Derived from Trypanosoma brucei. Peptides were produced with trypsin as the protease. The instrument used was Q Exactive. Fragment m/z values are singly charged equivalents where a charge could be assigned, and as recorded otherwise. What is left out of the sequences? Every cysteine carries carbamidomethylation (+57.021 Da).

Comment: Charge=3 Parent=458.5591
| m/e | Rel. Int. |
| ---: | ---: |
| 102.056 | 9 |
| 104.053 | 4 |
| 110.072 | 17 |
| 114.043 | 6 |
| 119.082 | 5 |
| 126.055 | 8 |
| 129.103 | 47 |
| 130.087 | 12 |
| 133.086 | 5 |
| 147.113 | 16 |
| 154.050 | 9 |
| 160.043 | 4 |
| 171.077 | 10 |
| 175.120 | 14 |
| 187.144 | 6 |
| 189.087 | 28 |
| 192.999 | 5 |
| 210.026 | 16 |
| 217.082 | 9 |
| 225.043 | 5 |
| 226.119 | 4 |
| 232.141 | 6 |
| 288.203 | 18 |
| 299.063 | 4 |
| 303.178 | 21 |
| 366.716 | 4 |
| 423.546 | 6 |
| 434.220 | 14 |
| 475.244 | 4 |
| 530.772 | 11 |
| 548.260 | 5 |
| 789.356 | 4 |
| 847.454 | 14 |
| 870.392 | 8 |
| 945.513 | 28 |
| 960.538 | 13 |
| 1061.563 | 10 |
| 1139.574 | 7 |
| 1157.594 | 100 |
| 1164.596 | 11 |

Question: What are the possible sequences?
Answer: SEPDKERDEIR
Assignment confidence: 99%

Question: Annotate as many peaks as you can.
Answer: 102.056 (imm(E)); 175.120 (y1); 189.087 (a2); 217.082 (b2); 288.203 (y2); 530.772 (y8++); 945.513 (y7); 1139.574 (y9-H2O); 1157.594 (y9)

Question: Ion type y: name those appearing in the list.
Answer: y1, y2, y7, y8 and y9.

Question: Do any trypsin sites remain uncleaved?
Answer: Missed cleavage count: 2; located after K5 and R7.

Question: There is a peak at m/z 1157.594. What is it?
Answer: The signal at m/z 1157.594 is annotated y9: the last 9 residues (PDKERDEIR), charge 1+.

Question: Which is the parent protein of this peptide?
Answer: Nuclear segregation protein (Tb10.61.2670, Q388I7), residues 67 to 77.